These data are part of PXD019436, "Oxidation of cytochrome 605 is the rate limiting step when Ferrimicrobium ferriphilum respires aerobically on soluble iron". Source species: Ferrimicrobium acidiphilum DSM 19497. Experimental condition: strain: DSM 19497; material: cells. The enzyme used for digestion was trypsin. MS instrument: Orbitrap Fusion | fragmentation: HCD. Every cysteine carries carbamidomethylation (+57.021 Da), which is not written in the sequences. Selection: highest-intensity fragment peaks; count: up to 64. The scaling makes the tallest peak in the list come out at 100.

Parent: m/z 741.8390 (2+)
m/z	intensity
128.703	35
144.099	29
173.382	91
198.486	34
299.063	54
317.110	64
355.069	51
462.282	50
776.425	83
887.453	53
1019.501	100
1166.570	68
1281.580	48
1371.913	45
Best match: SNDFDQSQAETLK - 90%
Modified residues: none; Share of listed intensity explained: 46%; Cleavages seen: 3 of 12; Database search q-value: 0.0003; Protein match: Leucine-specific-binding protein (livK, A0A0D8FQH3); Location: 194-206; Peptide ends: one end was not made by the enzyme
Ion assignments: {"y9": 1019.50, "y7": 776.43, "y10": 1166.57, "b3": 317.11, "y8-NH3": 887.45}